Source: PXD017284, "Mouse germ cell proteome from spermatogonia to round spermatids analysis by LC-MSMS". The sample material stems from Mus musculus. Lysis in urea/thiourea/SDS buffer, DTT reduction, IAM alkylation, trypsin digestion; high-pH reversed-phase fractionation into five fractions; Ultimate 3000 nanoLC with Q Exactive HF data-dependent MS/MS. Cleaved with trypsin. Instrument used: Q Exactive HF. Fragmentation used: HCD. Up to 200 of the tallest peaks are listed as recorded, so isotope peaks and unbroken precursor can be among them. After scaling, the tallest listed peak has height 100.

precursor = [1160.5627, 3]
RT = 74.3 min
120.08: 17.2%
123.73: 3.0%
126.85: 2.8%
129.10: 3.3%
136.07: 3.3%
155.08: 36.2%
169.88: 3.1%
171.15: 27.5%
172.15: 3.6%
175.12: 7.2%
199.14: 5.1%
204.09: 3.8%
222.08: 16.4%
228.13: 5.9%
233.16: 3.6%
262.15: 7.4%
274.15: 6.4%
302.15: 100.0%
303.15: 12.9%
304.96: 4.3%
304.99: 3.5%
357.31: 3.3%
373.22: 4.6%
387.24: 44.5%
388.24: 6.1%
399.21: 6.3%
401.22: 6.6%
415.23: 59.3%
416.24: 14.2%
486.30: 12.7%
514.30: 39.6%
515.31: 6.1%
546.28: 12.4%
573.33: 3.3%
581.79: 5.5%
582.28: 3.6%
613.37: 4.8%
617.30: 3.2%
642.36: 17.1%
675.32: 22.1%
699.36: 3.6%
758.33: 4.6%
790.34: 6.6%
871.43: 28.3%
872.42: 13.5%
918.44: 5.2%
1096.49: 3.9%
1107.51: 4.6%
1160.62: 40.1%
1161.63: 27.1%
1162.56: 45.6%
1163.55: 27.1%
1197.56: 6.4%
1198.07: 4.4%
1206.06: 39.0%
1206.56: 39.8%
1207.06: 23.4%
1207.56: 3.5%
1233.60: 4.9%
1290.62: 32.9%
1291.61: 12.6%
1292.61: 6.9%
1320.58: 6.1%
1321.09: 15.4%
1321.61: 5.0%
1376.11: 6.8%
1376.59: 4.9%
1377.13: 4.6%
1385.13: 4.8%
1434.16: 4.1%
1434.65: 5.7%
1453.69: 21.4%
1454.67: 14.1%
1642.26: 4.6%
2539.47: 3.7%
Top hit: VVPGFIVQGGDPTGTGTGGESIYGAPFKDEFHSR (prob. 90%)
Molecular formula: C156H231N41O50 | Calculated monoisotopic mass: 3478.6793 Da | Matched intensity: 65% | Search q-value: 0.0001 | Organism: Mus musculus | Residues whose order the peaks leave open: P3-I6, V7-Q8, G9-D11, P12-I22, P26-F27
Interpreted peaks: 302.15 internal PGF | 415.23 internal PGFI | 1162.56 y9 | 1206.56 y23^2+i | 514.30 internal PGFIV | 1206.06 y23^2 | 1290.62 y11 | 171.15 a2 | 1207.06 y23^2+2i | 675.32 y5 | 1453.69 y12 | 120.08 immonium F | 642.36 internal PGFIVQ | 1321.09 y26^2+i | 416.24 internal PGFI+i | 303.15 internal PGF+i | 1291.61 y11+i | 546.28 y4 | 262.15 y2 | 175.12 y1 | 1292.61 y11+2i | 1376.11 y27-NH3^2 | 790.34 y6 | 401.22 internal VPGF | 1197.56 y23-NH3^2 | 399.21 y3 | 515.31 internal PGFIV+i | 1320.58 y26^2 | 581.79 y9^2 | 918.44 y7 | 199.14 b2 | 1233.60 y10 | 613.37 b6 | 373.22 internal PFK | 1434.16 y28^2 | 582.28 y9^2+i | 172.15 a2+i | 1207.56 y23^2+3i | 136.07 immonium Y | 617.30 y10^2